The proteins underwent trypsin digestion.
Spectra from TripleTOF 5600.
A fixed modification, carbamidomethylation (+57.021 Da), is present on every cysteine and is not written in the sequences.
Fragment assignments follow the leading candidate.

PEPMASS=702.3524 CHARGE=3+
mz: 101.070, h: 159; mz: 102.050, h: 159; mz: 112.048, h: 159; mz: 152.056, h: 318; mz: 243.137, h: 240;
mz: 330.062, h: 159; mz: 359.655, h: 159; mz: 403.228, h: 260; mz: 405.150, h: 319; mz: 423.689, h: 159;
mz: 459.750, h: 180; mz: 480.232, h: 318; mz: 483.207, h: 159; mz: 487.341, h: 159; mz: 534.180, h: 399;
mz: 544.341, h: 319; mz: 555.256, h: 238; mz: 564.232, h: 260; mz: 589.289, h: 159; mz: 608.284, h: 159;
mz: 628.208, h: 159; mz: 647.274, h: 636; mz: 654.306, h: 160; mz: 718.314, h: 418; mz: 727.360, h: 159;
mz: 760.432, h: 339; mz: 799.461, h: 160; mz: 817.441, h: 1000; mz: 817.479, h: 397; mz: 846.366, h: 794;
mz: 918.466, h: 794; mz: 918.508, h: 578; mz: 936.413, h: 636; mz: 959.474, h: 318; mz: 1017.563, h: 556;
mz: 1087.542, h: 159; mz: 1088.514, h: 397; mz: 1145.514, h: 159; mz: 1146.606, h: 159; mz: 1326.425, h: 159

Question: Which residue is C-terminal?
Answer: K, lysine.

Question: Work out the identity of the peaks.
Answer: 544.341 y6; 760.432 y8 +ES; 817.441 y9 +G; 918.508 y10 +T; 459.750 y10(2+); 1017.563 y11 +V; 1146.606 y12 +E; 405.150 b3 +M[Oxidation]QE; 534.180 b4 +E; 647.274 b5 +I; 718.314 b6 +A; 846.366 b7 +Q; 959.474 b8 +L; 1088.514 b9 +E; 243.137 int EI

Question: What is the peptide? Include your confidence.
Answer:
#1 M[Oxidation]QEEIAQLEVTGESGAGLVK [near certain]

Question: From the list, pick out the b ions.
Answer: b3, b4, b5, b6, b7, b8 and b9.

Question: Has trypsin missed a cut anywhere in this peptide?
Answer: There are none.

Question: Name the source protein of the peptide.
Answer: Nucleoid-associated protein YbaB (ybaB, P0A8B7), residues 24 to 43.

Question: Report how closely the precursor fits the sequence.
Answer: The theoretical value, m/z 702.3525, yields a relative error of -0.2 ppm.